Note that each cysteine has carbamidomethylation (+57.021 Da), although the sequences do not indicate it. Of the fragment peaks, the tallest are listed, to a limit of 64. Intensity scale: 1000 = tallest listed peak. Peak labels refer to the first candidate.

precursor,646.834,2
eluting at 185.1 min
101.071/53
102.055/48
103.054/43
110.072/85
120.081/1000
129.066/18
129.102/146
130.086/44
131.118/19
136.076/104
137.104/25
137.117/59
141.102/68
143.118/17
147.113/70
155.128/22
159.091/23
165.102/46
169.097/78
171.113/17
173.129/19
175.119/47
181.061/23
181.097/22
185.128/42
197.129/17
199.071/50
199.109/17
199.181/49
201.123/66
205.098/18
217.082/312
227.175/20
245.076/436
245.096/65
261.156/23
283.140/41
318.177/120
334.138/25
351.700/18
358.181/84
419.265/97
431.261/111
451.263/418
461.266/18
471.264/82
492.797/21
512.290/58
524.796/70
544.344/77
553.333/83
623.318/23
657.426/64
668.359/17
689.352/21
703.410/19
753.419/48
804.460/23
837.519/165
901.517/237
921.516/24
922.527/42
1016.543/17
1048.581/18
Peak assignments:
| m/z | ion |
|---|---|
| 147.113 | y1 |
| 261.156 | y2 |
| 318.177 | y3 |
| 431.261 | y4 |
| 544.344 | y5 |
| 657.426 | y6 |
| 804.460 | y7 |
| 901.517 | y8 |
| 451.263 | y8++ |
| 1048.581 | y9 |
| 524.796 | y9++ |
| 245.076 | b2 |
| 129.102 | y1-H2O |
| 130.086 | y1-NH3 |
| 837.519 | y8-CH4SO |
| 419.265 | y8-CH4SO++ |
| 492.797 | y9-CH4SO++ |
| 217.082 | a2 |
| 143.118 | IG-CO internal |
| 171.113 | IG internal |
| 199.181 | IL-CO internal |
| 227.175 | IL internal |
| 245.096 | PM(+15.99) internal |
| 358.181 | PM(+15.99)I internal |
| 471.264 | PM(+15.99)IL internal |
| 102.055 | immonium E |
| 120.081 | immonium F |
Match: DEFPM(+15.99)ILIGNK [very strong]
Monoisotopic mass: 1291.6482 Da; Precursor neutral mass: 1291.653 Da; Order taken from the database: D1-E2

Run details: The sample originates from Homo sapiens. Sample conditions: material: formalin-fixed paraffin-embedded tumor tissue; clinical group: diffuse large B-cell lymphoma; mixed: patient tumor and super-SILAC cell line standard; extract: tryptic peptides, strong anion exchange fractionation. The proteins underwent trypsin digestion. Fragmentation | HCD.